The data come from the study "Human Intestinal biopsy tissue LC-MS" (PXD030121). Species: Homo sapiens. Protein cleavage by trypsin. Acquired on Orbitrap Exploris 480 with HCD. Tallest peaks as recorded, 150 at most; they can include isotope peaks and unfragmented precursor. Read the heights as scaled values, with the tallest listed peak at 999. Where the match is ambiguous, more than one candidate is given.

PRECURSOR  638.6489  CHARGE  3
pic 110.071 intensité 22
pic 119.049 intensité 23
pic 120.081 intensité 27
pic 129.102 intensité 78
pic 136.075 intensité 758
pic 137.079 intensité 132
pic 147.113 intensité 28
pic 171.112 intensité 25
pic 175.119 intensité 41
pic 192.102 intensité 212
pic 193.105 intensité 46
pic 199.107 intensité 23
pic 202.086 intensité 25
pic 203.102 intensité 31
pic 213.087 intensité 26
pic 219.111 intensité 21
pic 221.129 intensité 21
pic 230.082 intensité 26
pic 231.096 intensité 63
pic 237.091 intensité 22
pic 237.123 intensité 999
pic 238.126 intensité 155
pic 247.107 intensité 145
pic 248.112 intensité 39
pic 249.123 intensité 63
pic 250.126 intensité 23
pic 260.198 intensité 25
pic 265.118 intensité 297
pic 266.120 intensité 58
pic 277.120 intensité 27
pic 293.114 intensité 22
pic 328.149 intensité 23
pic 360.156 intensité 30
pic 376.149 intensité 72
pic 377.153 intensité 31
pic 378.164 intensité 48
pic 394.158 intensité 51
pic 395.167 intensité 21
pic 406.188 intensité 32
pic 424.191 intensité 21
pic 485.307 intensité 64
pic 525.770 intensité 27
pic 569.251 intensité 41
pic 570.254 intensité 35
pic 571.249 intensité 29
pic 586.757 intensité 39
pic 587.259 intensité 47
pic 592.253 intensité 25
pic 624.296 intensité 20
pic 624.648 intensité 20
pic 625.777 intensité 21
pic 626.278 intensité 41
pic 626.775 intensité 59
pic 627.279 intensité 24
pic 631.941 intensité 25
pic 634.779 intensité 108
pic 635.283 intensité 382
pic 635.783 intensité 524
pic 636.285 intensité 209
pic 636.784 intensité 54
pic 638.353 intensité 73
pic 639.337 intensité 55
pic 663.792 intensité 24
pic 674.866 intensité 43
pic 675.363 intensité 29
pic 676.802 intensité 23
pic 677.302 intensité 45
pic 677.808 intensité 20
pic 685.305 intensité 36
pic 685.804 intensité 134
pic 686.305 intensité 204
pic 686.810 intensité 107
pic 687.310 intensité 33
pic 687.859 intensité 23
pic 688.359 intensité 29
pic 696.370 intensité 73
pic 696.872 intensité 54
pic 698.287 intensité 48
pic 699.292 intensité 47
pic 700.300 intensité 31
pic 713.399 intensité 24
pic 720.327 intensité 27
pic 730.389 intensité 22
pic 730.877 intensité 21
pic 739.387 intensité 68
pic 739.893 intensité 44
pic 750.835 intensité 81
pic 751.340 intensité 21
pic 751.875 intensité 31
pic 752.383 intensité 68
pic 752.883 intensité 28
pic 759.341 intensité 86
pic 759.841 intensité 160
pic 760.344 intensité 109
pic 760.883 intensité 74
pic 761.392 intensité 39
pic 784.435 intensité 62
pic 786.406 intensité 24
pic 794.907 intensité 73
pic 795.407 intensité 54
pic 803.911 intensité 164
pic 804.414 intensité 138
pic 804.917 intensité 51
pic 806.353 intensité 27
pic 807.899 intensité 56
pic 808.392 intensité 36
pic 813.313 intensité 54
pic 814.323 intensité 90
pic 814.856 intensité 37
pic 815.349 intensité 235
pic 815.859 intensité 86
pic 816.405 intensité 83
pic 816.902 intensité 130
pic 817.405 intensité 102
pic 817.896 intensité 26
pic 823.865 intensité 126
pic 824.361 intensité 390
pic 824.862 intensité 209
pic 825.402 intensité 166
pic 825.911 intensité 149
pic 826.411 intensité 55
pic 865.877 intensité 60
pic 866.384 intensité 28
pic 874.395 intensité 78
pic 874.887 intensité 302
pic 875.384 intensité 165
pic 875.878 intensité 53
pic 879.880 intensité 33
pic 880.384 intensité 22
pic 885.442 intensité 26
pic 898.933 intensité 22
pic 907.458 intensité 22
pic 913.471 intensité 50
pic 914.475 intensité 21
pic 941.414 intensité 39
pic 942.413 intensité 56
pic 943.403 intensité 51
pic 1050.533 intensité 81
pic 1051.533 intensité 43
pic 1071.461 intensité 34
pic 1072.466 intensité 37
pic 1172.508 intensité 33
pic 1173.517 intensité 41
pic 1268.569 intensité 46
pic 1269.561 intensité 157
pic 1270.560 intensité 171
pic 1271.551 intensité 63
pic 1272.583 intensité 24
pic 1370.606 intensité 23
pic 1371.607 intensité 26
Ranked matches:
- TYEEGLK(carb)HEANNPQLK - 80%
Matched peaks:
m/z 110.07: imm(H)
m/z 129.10: y1-H2O
m/z 136.08: imm(Y)
m/z 137.08: imm(Y) iso1
m/z 147.11: y1
m/z 237.12: a2
m/z 238.13: a2 iso1
m/z 247.11: b2-H2O
m/z 248.11: b2-H2O iso1
m/z 260.20: y2
m/z 265.12: b2
m/z 266.12: b2 iso1
m/z 376.15: b3-H2O
m/z 377.15: b3-H2O iso1
m/z 394.16: b3
m/z 424.19: b7-NH3^2+
m/z 485.31: y4
m/z 525.77: y9^2+
m/z 687.86: y12-NH3^2+
m/z 688.36: y12-NH3^2+ iso1
m/z 696.37: y12^2+
m/z 696.87: y12^2+ iso1
m/z 713.40: y6
m/z 751.88: y13-H2O^2+
m/z 752.38: y13-NH3^2+
m/z 752.88: y13-NH3^2+ iso1
m/z 760.88: y13^2+
m/z 761.39: y13^2+ iso1
m/z 784.44: y7
m/z 816.41: y14-H2O^2+
m/z 816.90: y14-NH3^2+
m/z 817.41: y14-NH3^2+ iso1
m/z 825.40: y14^2+
m/z 825.91: y14^2+ iso1
m/z 826.41: y14^2+ iso2
m/z 913.47: y8
m/z 914.48: y8 iso1
m/z 1050.53: y9
m/z 1051.53: y9 iso1